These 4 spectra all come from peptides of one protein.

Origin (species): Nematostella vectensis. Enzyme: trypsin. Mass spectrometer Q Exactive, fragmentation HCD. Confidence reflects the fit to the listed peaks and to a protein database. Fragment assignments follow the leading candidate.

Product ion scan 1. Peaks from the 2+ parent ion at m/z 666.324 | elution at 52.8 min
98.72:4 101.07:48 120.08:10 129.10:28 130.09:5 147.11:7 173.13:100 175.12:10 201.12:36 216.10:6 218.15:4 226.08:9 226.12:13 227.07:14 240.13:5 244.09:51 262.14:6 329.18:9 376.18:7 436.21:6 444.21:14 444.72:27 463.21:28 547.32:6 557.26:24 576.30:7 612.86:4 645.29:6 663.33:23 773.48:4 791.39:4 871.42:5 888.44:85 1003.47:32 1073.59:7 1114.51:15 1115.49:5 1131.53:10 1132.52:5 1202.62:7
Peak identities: [(147.11, "y1"), (262.14, "y2"), (376.18, "y3"), (463.21, "y4"), (576.30, "y5"), (663.33, "y6"), (791.39, "y7"), (888.44, "y8"), (444.72, "y8++"), (1003.47, "y9"), (1131.53, "y10"), (201.12, "b2"), (329.18, "b3"), (444.21, "b4"), (129.10, "y1-H2O"), (130.09, "y1-NH3"), (871.42, "y8-NH3"), (436.21, "y8-NH3++"), (1114.51, "y10-NH3"), (557.26, "y10-H2O++"), (173.13, "a2"), (216.10, "internal QS"), (226.12, "internal PQ"), (244.09, "internal QD"), (101.07, "imm. Q")]
Candidate peptides:
* SLQDPQSLSNDK | 99%

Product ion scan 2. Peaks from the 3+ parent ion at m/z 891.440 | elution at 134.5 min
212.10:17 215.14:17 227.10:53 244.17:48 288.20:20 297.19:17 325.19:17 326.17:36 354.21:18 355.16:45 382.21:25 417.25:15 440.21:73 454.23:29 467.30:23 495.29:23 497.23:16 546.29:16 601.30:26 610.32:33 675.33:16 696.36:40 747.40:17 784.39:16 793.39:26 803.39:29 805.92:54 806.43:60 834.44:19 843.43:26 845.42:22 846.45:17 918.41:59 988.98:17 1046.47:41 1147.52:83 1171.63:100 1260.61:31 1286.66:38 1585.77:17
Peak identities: [(288.20, "y2"), (417.25, "y3"), (546.29, "y4"), (675.33, "y5"), (803.39, "y6"), (918.41, "y7"), (1046.47, "y8"), (1147.52, "y9"), (1260.61, "y10"), (1585.77, "y13"), (793.39, "y13++"), (988.98, "y16++"), (696.36, "b6"), (843.43, "b7"), (784.39, "y13-H2O++"), (215.14, "a2"), (326.17, "internal PEV"), (355.16, "internal PEQ"), (454.23, "internal PEQV"), (601.30, "internal PEQVF")]
Candidate peptides:
* LEPEQVFPFPEVLTQDQEEELR | 99%

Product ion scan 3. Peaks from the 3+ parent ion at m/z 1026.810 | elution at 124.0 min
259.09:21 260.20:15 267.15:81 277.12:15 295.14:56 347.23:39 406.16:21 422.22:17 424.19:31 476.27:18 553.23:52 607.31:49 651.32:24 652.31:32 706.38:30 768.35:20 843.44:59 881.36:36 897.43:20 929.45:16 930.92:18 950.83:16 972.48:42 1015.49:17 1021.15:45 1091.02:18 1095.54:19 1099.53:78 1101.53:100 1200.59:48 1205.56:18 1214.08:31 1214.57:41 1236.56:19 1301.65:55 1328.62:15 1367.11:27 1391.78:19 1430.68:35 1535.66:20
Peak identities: [(260.20, "y2"), (347.23, "y3"), (476.27, "y4"), (607.31, "y5"), (706.38, "y6"), (843.44, "y7"), (422.22, "y7++"), (972.48, "y8"), (1101.53, "y9"), (1200.59, "y10"), (1301.65, "y11"), (651.32, "y11++"), (1430.68, "y12"), (1015.49, "y17++"), (1099.53, "y19++"), (295.14, "b2"), (424.19, "b3"), (553.23, "b4"), (881.36, "b7"), (1535.66, "b13"), (1236.56, "b21++"), (1091.02, "y19-NH3++"), (1205.56, "y21-NH3++"), (930.92, "b16-H2O++"), (267.15, "a2"), (259.09, "internal EE"), (277.12, "internal FE"), (406.16, "internal FEE")]
Candidate peptides:
* FFEEVNDPAKNDELETVEEHVMESLK | 99%

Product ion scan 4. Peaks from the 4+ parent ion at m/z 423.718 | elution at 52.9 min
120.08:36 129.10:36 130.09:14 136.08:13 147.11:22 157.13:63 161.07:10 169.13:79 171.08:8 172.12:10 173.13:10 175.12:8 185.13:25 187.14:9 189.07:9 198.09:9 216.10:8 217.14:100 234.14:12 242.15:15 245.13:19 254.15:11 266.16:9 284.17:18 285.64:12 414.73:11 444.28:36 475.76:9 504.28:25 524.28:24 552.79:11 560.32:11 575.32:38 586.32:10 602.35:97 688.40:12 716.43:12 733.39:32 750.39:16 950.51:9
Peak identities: [(147.11, "y1"), (284.17, "y2"), (750.39, "y6"), (950.51, "y8"), (475.76, "y8++"), (524.28, "y9++"), (552.79, "y10++"), (185.13, "b2"), (242.15, "b3"), (129.10, "y1-H2O"), (130.09, "y1-NH3"), (266.16, "y2-H2O"), (157.13, "a2")]
Candidate peptides:
* ALGMNTGPSLTEHVHK | 99%

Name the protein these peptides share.
Very long-chain specific acyl-CoA dehydrogenase, mitochondrial (NEMVEDRAFT_v1g226991, A7SA87).

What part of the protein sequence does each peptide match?
LEPEQVFPFPEVLTQDQEEELR (8-29), FFEEVNDPAKNDELETVEEHVMESLK (38-63), ALGMNTGPSLTEHVHK (438-453), SLQDPQSLSNDK (546-557).

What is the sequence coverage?
The peptides cover 76 of the 580 residues, i.e. 13%.